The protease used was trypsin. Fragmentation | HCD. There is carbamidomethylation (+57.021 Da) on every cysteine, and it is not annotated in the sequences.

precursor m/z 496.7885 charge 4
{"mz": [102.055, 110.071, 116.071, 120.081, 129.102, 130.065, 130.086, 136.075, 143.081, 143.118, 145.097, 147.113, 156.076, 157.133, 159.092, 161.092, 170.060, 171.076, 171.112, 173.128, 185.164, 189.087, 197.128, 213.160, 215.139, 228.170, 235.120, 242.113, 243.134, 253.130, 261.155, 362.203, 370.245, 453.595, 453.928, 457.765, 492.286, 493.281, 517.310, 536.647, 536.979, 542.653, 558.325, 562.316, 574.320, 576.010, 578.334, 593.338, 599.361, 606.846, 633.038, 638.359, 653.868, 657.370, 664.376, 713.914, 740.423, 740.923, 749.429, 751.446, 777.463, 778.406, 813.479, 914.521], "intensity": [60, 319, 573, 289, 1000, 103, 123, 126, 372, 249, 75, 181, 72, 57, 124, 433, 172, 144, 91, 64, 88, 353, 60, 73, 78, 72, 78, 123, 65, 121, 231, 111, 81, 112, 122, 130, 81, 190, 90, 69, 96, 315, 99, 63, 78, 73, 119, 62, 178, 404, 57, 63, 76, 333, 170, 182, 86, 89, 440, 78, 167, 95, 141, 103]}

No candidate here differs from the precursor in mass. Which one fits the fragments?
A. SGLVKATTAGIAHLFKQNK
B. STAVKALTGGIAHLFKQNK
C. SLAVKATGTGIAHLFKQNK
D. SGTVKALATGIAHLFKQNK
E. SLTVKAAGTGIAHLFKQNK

B; STAVKALTGGIAHLFKQNK.

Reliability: confident
Peak annotations:
* 129.10 = y1-H2O
* 749.43 = y14²⁺
* 161.09 = a2
* 606.85 = y11²⁺
* 189.09 = b2
* 657.37 = y12²⁺
* 110.07 = immonium H
* 542.65 = y15³⁺
* 120.08 = immonium F
* 143.12 = AV-CO internal
* 261.16 = y2
* 493.28 = y8²⁺
* 713.91 = y13²⁺
* 147.11 = y1
* 599.36 = y17³⁺
* 664.38 = y5
* 777.46 = y6
* 171.08 = b2-H2O
* 813.48 = y15²⁺
* 457.77 = y7²⁺
* 130.09 = y1-NH3
* 242.11 = b3-H2O
* 578.33 = y10²⁺
* 914.52 = y7
* 558.33 = b6
* 171.11 = AV internal
* 517.31 = y4
* 740.92 = y14-NH3²⁺
* 740.42 = y14-H2O²⁺
* 492.29 = precursor-H2O⁴⁺
* 370.25 = AVKA internal
* 215.14 = LT internal
* 228.17 = VK internal
* 197.13 = LT-H2O internal
* 633.04 = y18³⁺